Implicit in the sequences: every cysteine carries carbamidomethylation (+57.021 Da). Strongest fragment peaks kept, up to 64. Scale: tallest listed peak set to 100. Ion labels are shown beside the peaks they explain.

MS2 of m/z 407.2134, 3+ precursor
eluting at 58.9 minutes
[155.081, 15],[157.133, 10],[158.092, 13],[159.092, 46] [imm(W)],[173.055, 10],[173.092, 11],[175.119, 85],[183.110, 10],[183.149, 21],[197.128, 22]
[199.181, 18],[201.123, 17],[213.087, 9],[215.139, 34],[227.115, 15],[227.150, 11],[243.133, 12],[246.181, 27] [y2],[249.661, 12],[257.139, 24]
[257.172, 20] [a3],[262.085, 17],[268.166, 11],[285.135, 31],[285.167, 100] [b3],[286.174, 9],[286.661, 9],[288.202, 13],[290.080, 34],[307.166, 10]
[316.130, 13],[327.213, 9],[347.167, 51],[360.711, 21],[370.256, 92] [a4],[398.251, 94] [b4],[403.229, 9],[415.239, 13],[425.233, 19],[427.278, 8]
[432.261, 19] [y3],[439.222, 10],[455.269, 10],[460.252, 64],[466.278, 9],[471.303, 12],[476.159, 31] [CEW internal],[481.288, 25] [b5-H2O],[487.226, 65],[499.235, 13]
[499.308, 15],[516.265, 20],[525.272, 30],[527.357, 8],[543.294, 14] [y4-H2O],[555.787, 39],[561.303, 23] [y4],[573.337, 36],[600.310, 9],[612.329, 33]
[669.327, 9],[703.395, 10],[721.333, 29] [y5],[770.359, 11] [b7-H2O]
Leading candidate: RAGLTCEWVK 99%
Mods: only the fixed ones; Elemental formula: C53H86N16O15S; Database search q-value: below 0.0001; Stretches of unproven order: R1-G3, V9-K10

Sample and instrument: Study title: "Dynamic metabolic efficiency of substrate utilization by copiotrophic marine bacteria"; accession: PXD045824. Species listed for the study: Alteromonas macleodii and Ruegeria pomeroyi DSS-3. Sample details: strain: DSS-3; material: cells; medium: glucose + acetate. Proteolytic enzyme: trypsin. Spectrometer: Orbitrap Fusion.